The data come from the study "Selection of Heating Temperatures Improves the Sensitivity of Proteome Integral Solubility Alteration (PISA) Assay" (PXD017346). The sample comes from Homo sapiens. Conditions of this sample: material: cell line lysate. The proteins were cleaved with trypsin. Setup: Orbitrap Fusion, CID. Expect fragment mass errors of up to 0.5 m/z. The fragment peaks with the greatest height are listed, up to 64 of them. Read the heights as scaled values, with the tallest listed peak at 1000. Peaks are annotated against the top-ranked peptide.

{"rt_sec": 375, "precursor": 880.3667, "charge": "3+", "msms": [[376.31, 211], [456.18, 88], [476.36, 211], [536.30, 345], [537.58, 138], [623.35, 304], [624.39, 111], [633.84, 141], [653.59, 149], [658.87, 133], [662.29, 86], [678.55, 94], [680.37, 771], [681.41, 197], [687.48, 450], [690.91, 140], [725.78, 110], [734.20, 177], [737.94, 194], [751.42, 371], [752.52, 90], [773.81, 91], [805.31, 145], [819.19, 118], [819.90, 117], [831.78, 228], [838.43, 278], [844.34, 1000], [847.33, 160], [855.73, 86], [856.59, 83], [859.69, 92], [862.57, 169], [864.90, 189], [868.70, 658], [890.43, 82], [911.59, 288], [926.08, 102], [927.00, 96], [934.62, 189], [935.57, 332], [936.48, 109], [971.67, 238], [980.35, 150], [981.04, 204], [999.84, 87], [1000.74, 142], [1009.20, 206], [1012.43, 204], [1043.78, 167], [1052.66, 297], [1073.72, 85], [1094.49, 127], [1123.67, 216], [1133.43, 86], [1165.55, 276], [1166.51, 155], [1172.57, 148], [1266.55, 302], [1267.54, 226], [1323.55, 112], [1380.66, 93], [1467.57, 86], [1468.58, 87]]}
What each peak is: 376.31 -> y1, 536.30 -> y2, 623.35 -> y3, 680.37 -> y4, 751.42 -> y5, 911.59 -> y6, 1012.43 -> y7, 1172.57 -> y8, 658.87 -> y10++, 687.48 -> y11++, 737.94 -> y12++, 476.36 -> b2, 847.33 -> b5, 1094.49 -> b7, 1165.55 -> b8, 1266.55 -> b9, 1323.55 -> b10, 1380.66 -> b11, 690.91 -> b11++, 1467.57 -> b12, 864.90 -> b14++, 980.35 -> b16++, 1009.20 -> b17++, 1052.66 -> b18++, 844.34 -> y14-H2O++, 805.31 -> b13-H2O++, 1123.67 -> b19-H2O++, 662.29 -> b10++ or y4-H2O, 624.39 -> y3 13C, 681.41 -> y4 13C, 752.52 -> y5 13C, 1166.51 -> b8 13C, 1267.54 -> b9 13C, 1468.58 -> b12 13C
Likeliest peptide: (tmt)-MDPNC(cam)SC(cam)ATGGSC(cam)TC(cam)AGSC(cam)K(tmt)
Estimated confidence: 99%
Mods: a TMT 6/10/11-plex tag on the N-terminus, carbamidomethylation on C5, carbamidomethylation on C7, carbamidomethylation on C13, carbamidomethylation on C15, carbamidomethylation on C19 and a TMT 6/10/11-plex tag on K20 | Elemental formula: C94[13C]8H169N29[15N]2O38S6 | Calculated monoisotopic mass: 2638.0778 Da | Mass error: +0.2 ppm | Explained intensity: 63% | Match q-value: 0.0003 | Protein: Metallothionein-1E (MT1E, P04732) | Position in protein: 1-20 | Taxon: Homo sapiens